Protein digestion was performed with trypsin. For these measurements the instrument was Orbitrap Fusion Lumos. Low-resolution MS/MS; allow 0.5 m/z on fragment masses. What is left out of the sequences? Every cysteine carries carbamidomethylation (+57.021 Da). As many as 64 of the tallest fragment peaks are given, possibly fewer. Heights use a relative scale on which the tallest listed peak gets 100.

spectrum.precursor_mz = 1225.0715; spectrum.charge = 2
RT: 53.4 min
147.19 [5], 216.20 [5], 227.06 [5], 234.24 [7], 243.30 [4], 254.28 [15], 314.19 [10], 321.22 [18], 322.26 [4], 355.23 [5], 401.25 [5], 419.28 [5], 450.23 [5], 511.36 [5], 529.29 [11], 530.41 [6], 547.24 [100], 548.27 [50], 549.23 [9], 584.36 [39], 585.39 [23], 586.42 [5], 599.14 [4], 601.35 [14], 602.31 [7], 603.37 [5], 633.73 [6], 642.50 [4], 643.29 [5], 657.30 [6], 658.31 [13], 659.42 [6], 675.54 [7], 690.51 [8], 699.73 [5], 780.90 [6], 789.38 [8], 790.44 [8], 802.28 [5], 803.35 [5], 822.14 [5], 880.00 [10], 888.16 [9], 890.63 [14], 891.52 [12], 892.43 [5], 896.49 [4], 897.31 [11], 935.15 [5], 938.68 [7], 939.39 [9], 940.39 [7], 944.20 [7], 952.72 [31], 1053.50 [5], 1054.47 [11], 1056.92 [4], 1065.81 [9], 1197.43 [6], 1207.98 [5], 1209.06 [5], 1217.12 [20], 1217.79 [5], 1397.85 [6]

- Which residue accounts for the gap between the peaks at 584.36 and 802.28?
  The match is tryptophan (W) with dioxidation: gap 217.92, residue mass 218.07.

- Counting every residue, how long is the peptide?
  Residue count: 21.

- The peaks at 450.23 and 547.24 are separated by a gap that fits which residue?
  The spacing comes out at 97.01. That corresponds to proline (P), residue mass 97.05.

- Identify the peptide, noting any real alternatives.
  {"RPTNDW(diox)HGSLSLYTNQPESSK": 0.90}

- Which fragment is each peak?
  y1 147.19
y2-H2O 216.20
y2 234.24
b2 254.28
y3 321.22
b3 355.23
y4 450.23
y5-H2O 529.29
y5 547.24
b5 584.36
y6-H2O 657.30
y6-NH3 658.31
y6-NH3 isotope 659.42
y7 789.38
b6 802.28
b15^2 888.16
y8 890.63
b7 939.39
y9 1053.50

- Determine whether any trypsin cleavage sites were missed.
  Zero missed sites.

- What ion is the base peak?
  The ion y5 gives the peak at m/z 547.24; it corresponds to the last 5 residues (PESSK), charge 1+.

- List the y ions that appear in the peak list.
  y1, y2, y3, y4, y5, y7, y8 and y9.